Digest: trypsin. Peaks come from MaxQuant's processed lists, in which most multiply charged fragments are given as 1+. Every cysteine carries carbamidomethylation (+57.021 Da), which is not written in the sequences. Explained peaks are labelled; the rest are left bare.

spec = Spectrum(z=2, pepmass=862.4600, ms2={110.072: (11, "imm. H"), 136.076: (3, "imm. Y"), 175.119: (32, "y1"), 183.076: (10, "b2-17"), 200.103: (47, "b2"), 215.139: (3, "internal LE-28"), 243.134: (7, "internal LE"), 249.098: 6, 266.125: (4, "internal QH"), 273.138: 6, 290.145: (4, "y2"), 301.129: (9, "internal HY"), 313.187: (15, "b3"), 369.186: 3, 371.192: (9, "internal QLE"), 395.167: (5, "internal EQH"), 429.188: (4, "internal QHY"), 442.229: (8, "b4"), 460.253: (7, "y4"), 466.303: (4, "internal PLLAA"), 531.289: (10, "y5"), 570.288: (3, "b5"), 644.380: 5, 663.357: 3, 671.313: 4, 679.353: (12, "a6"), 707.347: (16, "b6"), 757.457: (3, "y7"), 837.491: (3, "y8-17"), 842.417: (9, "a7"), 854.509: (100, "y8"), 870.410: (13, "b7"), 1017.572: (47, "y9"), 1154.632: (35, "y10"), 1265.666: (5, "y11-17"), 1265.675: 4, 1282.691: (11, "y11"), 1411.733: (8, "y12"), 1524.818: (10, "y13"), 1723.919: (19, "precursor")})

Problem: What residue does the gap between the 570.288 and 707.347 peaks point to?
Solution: Measured gap 137.059 versus residue mass 137.059: a match to histidine (H).

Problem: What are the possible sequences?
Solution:
1. AQLEQHYPLLAAVDR	very strong

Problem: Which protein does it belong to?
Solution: SFRICE_024056 (SFRICE_024056, A0A2H1WU03, Spodoptera frugiperda), residues 219 to 233 (shared; other genes: 1).

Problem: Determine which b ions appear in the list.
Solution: b2, b3, b4, b5, b6 and b7.

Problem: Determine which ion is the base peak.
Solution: The signal at m/z 854.509 corresponds to y8, namely the last 8 residues (PLLAAVDR), charge 1+.

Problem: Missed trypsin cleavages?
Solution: Missed sites: 0.